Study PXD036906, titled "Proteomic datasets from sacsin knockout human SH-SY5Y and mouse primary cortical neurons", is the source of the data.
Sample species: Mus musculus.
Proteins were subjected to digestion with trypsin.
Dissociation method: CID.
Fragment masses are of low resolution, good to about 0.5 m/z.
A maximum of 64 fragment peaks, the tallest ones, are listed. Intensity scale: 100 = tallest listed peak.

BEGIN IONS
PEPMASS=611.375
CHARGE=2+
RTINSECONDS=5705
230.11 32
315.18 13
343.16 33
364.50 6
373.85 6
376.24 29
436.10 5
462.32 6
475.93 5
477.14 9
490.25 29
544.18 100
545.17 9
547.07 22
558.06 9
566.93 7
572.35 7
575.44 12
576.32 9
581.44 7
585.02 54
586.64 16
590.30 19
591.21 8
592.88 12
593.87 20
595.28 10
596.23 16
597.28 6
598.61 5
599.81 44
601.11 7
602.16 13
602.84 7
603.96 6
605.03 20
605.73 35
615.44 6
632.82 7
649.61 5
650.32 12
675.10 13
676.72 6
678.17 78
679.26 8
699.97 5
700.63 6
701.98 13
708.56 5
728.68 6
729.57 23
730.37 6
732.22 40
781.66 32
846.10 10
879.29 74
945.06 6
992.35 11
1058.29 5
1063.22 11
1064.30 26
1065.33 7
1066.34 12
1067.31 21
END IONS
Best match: [+229.1629]-LFGMPAK[+229.1629]
Est. probability: 95%
Molecular formula: C52[13C]8H98N10[15N]2O12S
Monoisotopic mass: 1220.7357 Da
Share of listed intensity explained: 43%
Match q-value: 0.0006
Observed mass: 1220.735 Da
Annotation:
315.18 → a1
343.16 → b1
376.24 → y1
462.32 → a2
490.25 → b2
544.18 → y3
545.17 → y3 M+1
547.07 → b3
602.16 → prec-H2O²⁺
675.10 → y4
678.17 → b4
679.26 → b4 M+1
732.22 → y5
846.10 → b6
879.29 → y6